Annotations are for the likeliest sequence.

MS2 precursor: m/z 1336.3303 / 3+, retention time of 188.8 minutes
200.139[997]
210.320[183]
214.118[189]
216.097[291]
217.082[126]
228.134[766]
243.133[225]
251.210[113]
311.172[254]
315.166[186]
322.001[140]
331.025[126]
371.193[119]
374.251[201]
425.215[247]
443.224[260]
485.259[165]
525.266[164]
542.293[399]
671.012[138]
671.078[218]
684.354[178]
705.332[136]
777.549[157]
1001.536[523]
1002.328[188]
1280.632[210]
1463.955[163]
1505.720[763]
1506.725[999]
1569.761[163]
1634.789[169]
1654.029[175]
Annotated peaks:
- 374.251: y3
- 1001.536: y8
- 1505.720: y12
- 228.134: b2
- 443.224: b4
- 542.293: b5
- 311.172: b3-18
- 425.215: b4-18
- 525.266: b5-17
- 200.139: a2
- 214.118: int(NV)
- 216.097: int(TN)
- 217.082: int(SE)
- 243.133: int(EI)
- 315.166: int(TNV)
- 371.193: int(QEL)
- 485.259: int(ELEI)
- 1506.725: y12 13C
What it could be:
#1 NITNVSEIAQELEIILTAEEYQPEYDQQLEEARK [0.60]
Measured neutral mass: 4005.969 Da

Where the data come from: The sample analysed here came from Chlorobaculum tepidum TLS. enzyme=trypsin. Fragmentation was done with HCD.